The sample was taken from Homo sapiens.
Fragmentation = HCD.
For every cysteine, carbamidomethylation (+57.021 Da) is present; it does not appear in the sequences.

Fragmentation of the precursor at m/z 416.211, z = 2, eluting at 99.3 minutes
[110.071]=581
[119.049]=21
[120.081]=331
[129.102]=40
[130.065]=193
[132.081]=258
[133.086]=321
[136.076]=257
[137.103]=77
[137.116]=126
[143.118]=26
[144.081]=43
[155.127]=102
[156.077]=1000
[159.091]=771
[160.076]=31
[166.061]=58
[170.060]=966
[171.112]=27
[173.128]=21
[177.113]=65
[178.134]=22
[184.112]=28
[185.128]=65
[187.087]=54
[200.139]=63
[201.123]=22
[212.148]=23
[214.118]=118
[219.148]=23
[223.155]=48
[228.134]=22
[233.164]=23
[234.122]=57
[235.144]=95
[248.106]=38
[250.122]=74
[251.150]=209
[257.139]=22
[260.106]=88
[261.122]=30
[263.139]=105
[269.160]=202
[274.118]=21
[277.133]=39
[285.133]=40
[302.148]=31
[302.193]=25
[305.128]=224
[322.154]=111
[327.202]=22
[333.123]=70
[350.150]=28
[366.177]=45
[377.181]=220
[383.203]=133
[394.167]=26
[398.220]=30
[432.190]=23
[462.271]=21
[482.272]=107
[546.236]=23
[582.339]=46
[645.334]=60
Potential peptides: {"WYVNLH": 0.99}
Modifications: none
Elemental formula: C41H54N10O9
Explained intensity: 52%
Bonds covered: 5 of 5
From protein: Endonuclease domain-containing 1 protein (ENDOD1, O94919)
Protein positions: 174-179
Neutral mass: 830.407 Da
Order taken from the database: none
Identified fragments:
156.077 y(1)
269.160 y(2)
383.203 y(3)
482.272 y(4)
645.334 y(5)
350.150 b(2)
251.150 y(2)-18
366.177 y(3)-17
546.236 b(4)-17
322.154 a(2)
200.139 NL-28 internal
214.118 VN internal
228.134 NL internal
235.144 YV-28 internal
263.139 YV internal
327.202 VNL internal
377.181 YVN internal
110.071 imm. H
136.076 imm. Y
159.091 imm. W